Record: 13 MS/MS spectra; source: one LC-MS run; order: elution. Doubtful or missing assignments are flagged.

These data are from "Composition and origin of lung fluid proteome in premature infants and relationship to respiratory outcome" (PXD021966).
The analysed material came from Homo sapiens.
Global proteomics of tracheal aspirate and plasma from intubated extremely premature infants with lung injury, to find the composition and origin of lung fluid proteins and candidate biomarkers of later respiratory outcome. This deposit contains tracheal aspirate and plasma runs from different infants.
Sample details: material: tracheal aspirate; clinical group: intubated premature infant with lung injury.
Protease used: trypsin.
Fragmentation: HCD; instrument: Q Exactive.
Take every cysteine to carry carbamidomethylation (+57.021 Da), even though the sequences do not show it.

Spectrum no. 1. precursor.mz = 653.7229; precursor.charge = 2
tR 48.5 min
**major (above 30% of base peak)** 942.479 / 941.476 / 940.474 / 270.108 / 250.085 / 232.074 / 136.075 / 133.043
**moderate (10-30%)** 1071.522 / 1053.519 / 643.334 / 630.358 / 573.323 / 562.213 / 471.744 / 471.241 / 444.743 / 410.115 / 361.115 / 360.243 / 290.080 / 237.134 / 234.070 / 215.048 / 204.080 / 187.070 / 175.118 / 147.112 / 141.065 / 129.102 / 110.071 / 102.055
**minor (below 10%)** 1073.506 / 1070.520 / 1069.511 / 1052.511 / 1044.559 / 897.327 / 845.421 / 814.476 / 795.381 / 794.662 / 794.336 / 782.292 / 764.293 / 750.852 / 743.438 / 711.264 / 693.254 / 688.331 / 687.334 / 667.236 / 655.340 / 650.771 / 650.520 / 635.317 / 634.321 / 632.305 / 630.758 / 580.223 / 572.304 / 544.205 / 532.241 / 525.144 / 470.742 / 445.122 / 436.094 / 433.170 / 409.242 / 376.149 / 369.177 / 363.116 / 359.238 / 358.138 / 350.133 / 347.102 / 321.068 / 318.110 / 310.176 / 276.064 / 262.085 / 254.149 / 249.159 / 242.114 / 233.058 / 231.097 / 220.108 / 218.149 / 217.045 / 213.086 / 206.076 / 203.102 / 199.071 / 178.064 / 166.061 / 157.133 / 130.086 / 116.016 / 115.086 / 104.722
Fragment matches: a(1) (102.055), imm C(cam) (133.043), imm Y (136.075), a(2) (203.102), b(2)-H2O (213.086), b(2) (231.097), y(2)-H2O (232.074), y(2) (250.085), b(3)-H2O (376.149), y(3) (410.115), b(4)-H2O (433.170), y(4) (525.144), b(5)-H2O (562.213), b(5) (580.223), b(6)-H2O (693.254), b(6) (711.264), b(7)-H2O (764.293), b(8) (897.327)
Candidates, best first:
#1 ETYGEMADCCA (95%)
Modifications: only the fixed ones
Elemental formula: C50H75N13O22S3
Explained intensity: 25%
Neutral mass: 1305.431 Da
Termini: one end was not made by the enzyme

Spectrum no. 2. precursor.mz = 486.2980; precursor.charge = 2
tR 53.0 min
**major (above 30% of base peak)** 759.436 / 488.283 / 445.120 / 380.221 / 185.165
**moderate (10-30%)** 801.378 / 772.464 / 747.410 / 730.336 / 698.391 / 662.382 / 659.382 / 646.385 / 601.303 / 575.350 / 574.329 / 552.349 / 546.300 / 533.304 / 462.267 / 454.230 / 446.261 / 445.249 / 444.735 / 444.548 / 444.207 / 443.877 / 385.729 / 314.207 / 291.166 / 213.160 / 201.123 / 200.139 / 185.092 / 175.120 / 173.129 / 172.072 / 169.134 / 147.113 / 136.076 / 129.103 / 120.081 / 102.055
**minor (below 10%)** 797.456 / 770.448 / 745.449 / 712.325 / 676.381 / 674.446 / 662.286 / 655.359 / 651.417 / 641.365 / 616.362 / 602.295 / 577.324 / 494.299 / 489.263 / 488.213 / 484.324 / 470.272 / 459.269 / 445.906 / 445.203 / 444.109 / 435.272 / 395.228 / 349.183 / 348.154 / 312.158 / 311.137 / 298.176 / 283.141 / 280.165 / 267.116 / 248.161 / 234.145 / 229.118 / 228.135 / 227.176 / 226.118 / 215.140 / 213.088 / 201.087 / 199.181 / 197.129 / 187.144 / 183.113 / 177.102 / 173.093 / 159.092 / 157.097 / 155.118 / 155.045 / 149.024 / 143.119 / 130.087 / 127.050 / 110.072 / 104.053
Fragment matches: y(1) (175.120), a(2) (185.165), b(2) (213.160), internal LPS-H2O (280.165), internal LPS (298.176), internal SLI (314.207), y(3) (349.183), y(7)(2+) (380.221), y(4) (462.267), y(5) (575.350), y(6) (662.382), y(7) (759.436)
Candidates, best first:
#1 VLPSLISSR (99%)
Modifications: none
Elemental formula: C43H78N12O13
Explained intensity: 27%
Neutral mass: 970.581 Da
Termini: one end was not made by the enzyme

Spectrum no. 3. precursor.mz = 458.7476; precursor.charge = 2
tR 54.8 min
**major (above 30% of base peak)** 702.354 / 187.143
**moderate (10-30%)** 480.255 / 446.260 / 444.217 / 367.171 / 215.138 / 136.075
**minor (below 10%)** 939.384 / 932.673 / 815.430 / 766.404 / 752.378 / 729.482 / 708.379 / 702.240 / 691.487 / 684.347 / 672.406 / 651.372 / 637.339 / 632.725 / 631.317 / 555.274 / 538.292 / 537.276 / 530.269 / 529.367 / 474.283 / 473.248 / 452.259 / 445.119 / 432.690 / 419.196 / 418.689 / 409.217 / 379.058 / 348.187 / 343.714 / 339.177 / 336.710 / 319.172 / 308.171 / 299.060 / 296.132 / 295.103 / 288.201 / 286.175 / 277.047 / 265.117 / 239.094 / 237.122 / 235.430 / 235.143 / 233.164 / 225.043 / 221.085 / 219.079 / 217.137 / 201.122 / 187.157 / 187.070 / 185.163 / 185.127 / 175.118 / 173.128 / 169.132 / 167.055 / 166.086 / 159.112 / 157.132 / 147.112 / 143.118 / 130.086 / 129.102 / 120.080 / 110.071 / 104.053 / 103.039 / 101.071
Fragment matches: imm H (110.071), imm F (120.080), internal LA-CO (157.132), y(1) (166.086), internal LA (185.127), a(2) (187.143), b(2) (215.138), b(3) (286.175), internal TGH (296.132), internal GHL (308.171), internal ATGH (367.171), internal TGHL (409.217), y(4) (473.248), y(5) (530.269), y(6) (631.317), y(7)-H2O (684.347), y(7) (702.354), y(8) (815.430)
Candidates, best first:
#1 TLATGHLGF (99%)
Modifications: none
Elemental formula: C42H65N11O12
Explained intensity: 54%
Neutral mass: 915.481 Da
Termini: one end was not made by the enzyme

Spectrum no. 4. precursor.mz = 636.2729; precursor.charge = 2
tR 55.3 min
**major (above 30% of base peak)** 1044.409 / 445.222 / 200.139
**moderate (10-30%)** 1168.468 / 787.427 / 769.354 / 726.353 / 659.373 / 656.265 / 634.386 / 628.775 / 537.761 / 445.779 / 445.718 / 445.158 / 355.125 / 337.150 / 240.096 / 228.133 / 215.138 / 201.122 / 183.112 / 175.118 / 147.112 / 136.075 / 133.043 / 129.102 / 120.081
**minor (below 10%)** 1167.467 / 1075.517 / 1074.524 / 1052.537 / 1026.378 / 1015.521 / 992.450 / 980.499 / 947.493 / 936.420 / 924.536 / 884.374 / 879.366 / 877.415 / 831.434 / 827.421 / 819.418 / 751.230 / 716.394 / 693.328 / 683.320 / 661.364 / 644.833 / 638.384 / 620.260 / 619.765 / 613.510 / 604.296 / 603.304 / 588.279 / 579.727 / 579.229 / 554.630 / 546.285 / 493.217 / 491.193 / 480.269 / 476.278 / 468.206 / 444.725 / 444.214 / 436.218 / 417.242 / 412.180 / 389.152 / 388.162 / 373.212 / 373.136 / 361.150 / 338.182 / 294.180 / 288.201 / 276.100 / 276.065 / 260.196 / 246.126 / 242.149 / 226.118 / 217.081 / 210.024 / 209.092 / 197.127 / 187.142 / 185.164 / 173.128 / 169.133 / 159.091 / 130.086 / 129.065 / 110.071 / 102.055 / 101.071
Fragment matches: imm F (120.081), imm C(cam) (133.043), a(2) (200.139), b(2) (228.133), y(2) (294.180), internal ISC (361.150), b(3) (388.162), internal SCDK (491.193), y(5) (656.265), y(6) (769.354), y(7) (884.374), y(8) (1044.409)
Candidates, best first:
#1 NICDISCDKF (98%)
Modifications: only the fixed ones
Elemental formula: C52H82N14O19S2
Explained intensity: 29%
Neutral mass: 1270.531 Da
Termini: one end was not made by the enzyme

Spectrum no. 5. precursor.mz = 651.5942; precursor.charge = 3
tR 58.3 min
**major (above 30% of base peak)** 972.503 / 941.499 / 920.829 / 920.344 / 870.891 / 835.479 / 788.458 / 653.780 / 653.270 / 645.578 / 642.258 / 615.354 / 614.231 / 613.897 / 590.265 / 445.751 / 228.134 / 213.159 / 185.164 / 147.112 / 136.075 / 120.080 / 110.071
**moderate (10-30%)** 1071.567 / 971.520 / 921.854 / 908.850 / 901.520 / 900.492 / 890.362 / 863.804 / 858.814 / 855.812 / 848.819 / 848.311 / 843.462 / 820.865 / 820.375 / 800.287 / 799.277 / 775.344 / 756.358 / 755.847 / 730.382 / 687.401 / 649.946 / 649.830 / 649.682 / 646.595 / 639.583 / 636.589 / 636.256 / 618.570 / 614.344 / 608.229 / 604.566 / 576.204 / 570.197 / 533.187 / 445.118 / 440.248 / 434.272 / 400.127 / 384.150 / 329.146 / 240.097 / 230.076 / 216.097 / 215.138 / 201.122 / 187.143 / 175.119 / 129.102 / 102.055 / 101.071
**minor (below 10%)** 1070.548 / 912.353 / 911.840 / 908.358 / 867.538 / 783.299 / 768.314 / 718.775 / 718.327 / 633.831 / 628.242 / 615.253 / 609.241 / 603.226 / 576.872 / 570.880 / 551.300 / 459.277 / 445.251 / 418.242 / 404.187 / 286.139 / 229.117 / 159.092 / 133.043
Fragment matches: imm Q (101.071), a(1) (102.055), imm C(cam) (133.043), imm Y (136.075), imm W (159.092), y(1) (175.119), b(2)-H2O (240.097), b(3)-H2O (400.127), y(3) (404.187), y(4) (590.265), precursor-H2O(3+) (645.578), y(5) (718.327), y(11)(2+) (718.775), y(12)(2+) (768.314), y(6) (775.344), b(6) (799.277), y(7) (890.362), y(14)(2+) (912.353)
Candidates, best first:
#1 EQCVEMYTDGQWNDR + a sodium ion in place of a proton (+21.982 Da) (site open) (40%)
#2 anything else (60%)
Neutral mass: 1951.761 Da

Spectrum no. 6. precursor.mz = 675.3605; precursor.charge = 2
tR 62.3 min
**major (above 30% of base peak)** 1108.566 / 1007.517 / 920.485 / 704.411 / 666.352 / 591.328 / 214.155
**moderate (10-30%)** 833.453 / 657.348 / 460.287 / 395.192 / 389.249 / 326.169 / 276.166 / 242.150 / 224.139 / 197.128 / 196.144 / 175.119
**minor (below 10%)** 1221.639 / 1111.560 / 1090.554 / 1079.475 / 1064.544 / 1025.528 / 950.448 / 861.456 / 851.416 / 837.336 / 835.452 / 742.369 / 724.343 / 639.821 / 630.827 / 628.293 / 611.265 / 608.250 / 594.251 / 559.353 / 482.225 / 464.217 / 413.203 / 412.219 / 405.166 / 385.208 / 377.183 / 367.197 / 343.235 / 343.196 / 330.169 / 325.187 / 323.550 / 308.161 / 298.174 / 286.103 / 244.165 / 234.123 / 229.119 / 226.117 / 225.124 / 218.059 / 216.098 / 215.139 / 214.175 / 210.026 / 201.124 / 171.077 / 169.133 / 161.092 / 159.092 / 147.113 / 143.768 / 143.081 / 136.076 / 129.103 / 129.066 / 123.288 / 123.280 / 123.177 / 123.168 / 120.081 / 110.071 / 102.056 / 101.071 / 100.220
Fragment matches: a(1) (101.071), imm E (102.056), y(1) (175.119), internal LT-H2O (197.128), a(2) (214.155), internal LT (215.139), b(2)-H2O (224.139), b(2)-NH3 (225.124), b(2) (242.150), y(2) (276.166), b(3)-H2O (325.187), b(3)-NH3 (326.169), b(3) (343.196), y(3) (389.249), b(4)-H2O (412.219), b(4)-NH3 (413.203), y(4) (460.287), y(5) (591.328), b(6)-H2O (628.293), precursor-H2O(2+) (666.352), y(6) (704.411), y(7) (833.453), y(8) (920.485), y(9) (1007.517), y(10)-H2O (1090.554), y(10) (1108.566), y(11) (1221.639)
Candidates, best first:
#1 QLTSSELMAITR (99%)
Modifications: none
Elemental formula: C56H100N16O20S
Explained intensity: 73%
Neutral mass: 1348.706 Da
Termini: one end was not made by the enzyme

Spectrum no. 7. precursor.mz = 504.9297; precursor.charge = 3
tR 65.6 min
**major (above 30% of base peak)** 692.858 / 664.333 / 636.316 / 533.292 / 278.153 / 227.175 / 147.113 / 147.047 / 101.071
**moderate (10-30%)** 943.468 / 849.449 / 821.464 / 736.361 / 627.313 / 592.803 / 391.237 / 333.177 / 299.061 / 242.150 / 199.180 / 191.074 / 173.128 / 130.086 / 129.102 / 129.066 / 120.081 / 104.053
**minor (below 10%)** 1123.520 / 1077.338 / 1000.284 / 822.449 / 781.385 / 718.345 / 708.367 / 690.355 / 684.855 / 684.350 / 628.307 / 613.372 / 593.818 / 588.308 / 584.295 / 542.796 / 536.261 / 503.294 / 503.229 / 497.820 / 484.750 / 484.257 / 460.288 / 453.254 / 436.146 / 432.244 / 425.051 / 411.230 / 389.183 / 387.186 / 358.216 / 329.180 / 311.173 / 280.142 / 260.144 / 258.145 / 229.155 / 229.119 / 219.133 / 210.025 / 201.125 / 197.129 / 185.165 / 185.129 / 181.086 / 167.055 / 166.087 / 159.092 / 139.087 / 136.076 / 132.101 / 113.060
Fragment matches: none
Candidates, best first: no reliable match
Neutral mass: 1511.767 Da

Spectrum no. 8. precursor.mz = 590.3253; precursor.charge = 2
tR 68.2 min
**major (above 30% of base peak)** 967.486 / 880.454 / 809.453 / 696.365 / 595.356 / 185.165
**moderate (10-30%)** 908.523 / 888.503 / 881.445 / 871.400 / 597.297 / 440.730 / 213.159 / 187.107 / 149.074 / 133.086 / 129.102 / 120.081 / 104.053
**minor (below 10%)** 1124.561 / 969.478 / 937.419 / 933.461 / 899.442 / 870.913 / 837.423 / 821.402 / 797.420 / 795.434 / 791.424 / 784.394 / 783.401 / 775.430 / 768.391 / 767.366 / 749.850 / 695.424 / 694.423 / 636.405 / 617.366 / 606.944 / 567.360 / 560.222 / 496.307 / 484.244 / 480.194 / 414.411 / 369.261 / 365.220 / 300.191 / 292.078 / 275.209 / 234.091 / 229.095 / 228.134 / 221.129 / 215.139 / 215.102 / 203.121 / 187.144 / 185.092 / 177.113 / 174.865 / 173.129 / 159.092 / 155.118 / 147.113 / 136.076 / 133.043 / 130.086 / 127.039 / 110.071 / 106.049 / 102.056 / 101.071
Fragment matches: imm F (120.081), y(1)-H2O (129.102), y(1)-NH3 (130.086), y(1) (147.113), a(2) (185.165), b(2) (213.159), b(3) (300.191), y(3) (365.220), y(8)(2+) (440.730), y(9)(2+) (484.244), y(7) (783.401), b(8)-H2O (797.420), y(8) (880.454), y(9) (967.486)
Candidates, best first:
#1 VISPGFDVFAK (99%)
Modifications: none
Elemental formula: C57H86N12O15
Explained intensity: 31%
Neutral mass: 1178.636 Da
Termini: one end was not made by the enzyme

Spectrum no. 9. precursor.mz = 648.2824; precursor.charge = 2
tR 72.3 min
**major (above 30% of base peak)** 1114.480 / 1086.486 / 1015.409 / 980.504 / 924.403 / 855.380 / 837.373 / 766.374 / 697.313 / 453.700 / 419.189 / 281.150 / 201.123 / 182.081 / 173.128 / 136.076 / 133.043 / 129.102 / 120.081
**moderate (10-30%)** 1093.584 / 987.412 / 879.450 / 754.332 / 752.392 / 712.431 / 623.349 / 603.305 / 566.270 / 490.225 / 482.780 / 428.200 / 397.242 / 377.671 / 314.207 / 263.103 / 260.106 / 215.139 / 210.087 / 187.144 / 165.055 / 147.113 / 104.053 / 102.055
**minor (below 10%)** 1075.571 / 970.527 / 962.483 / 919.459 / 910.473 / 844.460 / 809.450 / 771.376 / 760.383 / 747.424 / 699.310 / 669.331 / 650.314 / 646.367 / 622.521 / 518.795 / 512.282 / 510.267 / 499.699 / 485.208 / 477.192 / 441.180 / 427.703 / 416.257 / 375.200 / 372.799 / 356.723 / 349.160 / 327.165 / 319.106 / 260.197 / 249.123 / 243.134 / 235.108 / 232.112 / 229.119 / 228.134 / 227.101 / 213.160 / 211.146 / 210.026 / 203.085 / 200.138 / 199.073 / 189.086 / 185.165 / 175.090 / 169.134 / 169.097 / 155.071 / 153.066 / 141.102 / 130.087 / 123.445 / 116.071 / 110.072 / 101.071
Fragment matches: imm M (104.053), imm F (120.081), imm C(cam) (133.043), imm Y (136.076), y(1) (182.081), y(2) (281.150), internal GTC (319.106), b(5)(2+) (349.160), b(6)(2+) (377.671), b(7)-H2O(2+) (419.189), y(3) (441.180), b(8)-NH3(2+) (499.699), b(4) (566.270), b(5) (697.313), b(6) (754.332), b(7)-H2O (837.373), b(7) (855.380), a(8) (987.412), b(8) (1015.409), a(9) (1086.486), b(9) (1114.480)
Candidates, best first:
#1 RFDFMGTCVY (99%)
Modifications: only the fixed ones
Elemental formula: C58H82N14O16S2
Explained intensity: 40%
Neutral mass: 1294.550 Da
Termini: one end was not made by the enzyme

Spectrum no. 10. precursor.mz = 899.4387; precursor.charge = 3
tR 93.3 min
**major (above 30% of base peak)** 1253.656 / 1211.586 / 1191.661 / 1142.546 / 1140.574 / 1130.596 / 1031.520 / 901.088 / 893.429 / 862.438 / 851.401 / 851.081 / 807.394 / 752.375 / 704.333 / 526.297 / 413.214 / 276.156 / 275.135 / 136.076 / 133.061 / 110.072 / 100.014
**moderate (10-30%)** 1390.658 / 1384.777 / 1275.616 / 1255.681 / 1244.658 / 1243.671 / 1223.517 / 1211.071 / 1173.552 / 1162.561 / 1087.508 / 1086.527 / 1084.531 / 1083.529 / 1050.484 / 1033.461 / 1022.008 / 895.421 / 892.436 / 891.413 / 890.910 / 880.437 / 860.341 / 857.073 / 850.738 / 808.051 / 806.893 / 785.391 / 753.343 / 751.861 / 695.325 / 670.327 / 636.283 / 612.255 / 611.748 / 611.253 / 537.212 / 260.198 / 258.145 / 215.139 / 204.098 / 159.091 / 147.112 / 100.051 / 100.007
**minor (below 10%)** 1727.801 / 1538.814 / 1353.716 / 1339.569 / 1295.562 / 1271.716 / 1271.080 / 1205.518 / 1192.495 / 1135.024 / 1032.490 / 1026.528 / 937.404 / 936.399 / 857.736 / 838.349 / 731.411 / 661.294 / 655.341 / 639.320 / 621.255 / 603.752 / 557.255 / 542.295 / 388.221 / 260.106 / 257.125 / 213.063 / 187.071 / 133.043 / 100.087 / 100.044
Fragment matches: none
Candidates, best first: not identified
Neutral mass: 2695.294 Da

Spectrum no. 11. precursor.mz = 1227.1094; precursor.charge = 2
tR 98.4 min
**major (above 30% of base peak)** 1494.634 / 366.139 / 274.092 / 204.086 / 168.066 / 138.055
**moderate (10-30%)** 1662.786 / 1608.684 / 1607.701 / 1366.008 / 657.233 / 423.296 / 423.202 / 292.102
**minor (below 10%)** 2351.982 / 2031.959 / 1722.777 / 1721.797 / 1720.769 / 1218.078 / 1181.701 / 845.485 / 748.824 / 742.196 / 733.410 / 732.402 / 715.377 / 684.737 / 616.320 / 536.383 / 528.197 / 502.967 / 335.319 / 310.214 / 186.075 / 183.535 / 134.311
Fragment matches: b(3) (423.202), internal PIVI (423.296), b(5)-NH3 (616.320), b(6)-NH3 (715.377), b(6) (732.402), b(6) M+1 (733.410), b(7) (845.485), precursor-NH3(2+) (1218.078), y(12) (1494.634), y(13) (1607.701), y(14) (1720.769)
Candidates, best first:
#1 QFFPIVIIPTNDEQPEMFMR selected as M+1 (60%)
#2 anything else (40%)
Neutral mass: 2452.204 Da (M+1 peak)

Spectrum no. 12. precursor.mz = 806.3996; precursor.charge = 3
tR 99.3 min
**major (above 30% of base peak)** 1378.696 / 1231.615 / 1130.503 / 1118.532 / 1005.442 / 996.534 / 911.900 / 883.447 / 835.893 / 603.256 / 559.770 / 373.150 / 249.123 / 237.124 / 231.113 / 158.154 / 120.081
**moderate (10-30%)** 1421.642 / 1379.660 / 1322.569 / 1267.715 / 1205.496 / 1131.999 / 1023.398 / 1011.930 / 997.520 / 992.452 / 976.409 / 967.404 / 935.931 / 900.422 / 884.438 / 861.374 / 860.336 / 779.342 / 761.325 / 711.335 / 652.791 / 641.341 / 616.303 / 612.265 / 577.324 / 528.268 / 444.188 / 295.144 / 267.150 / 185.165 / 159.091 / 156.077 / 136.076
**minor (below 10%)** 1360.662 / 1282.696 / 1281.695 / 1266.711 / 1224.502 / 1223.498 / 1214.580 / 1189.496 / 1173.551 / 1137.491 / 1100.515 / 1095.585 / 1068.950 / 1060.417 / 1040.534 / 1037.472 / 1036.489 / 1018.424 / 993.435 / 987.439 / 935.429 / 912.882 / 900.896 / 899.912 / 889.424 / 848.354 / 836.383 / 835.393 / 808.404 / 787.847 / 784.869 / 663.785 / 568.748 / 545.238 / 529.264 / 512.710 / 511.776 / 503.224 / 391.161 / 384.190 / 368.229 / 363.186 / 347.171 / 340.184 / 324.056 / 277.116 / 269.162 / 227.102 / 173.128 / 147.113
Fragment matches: imm Y (136.076), y(1) (156.077), y(2) (269.162), y(3) (368.229), y(4) (528.268), b(4) (545.238), b(9)(2+) (568.748), b(10)-H2O(2+) (603.256), b(10)(2+) (612.265), y(5) (641.341), b(11)-H2O(2+) (652.791), b(12)(2+) (711.335), b(7) (860.336), y(7) (883.447), y(8) (996.534), b(8) (1023.398), y(9) (1095.585), b(10)-H2O (1205.496), b(10) (1223.498), b(10) M+1 (1224.502), y(11) (1281.695), y(11) M+1 (1282.696), b(11) (1322.569), b(12) (1421.642)
Candidates, best first:
#1 RMPCAEDYLSVVLNQLCVLH (99%)
Modifications: only the fixed ones
Elemental formula: C104H169N29O31S3
Explained intensity: 23%
Neutral mass: 2416.177 Da
Termini: one end was not made by the enzyme

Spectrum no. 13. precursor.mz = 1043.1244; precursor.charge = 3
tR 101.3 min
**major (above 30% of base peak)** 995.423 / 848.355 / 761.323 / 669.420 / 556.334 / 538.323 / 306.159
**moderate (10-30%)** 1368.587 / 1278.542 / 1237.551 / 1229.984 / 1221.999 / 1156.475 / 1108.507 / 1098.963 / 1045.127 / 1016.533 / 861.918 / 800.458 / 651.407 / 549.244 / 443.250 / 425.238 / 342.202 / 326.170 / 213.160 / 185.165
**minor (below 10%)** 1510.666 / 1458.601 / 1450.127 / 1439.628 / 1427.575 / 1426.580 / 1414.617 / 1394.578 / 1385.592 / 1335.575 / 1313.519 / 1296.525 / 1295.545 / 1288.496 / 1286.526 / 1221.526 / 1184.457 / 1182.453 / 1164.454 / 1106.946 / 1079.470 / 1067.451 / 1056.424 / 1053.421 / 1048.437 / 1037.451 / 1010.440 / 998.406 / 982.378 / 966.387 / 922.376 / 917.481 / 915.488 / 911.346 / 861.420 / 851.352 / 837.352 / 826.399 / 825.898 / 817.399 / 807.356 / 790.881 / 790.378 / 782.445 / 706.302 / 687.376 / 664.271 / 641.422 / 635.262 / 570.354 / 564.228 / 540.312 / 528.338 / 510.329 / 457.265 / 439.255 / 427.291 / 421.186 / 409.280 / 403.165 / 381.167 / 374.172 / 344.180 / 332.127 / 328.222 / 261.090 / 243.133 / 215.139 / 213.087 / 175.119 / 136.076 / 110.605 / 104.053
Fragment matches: imm M (104.053), imm Y (136.076), y(1) (175.119), a(2) (185.165), internal PD (213.087), b(2) (213.160), internal TL (215.139), internal IE (243.133), internal ME (261.090), y(2) (306.159), internal IET-H2O (326.170), internal TLL (328.222), internal AME (332.127), b(3) (342.202), internal IET (344.180), internal MEL (374.172), y(6)(2+) (381.167), internal AAME (403.165), y(3) (421.186), b(4)-H2O (425.238), b(4) (443.250), internal IETL (457.265), a(5) (528.338), b(5)-H2O (538.323), y(4) (549.244), b(5) (556.334), a(6) (641.422), b(6)-H2O (651.407), y(5) (664.271), b(6) (669.420), y(6) (761.323), b(7)-H2O (782.445), b(7) (800.458), y(7) (848.355), b(8) (915.488), y(8) (995.423), b(9) (1016.533), precursor-NH3(3+) (1037.451), y(18)(2+) (1056.424), y(19)(2+) (1106.946), y(9) (1108.507), y(20)(2+) (1164.454), y(21)(2+) (1229.984), y(10) (1237.551), y(22)(2+) (1286.526), y(11) (1368.587), y(12) (1439.628), y(13) (1510.666)
Candidates, best first:
#1 VIETLLMDTPSSYEAAMELFSPDQDMR and a calcium ion in place of two protons (+37.947 Da), position not fixed by the fragments (90%)
Neutral mass: 3126.351 Da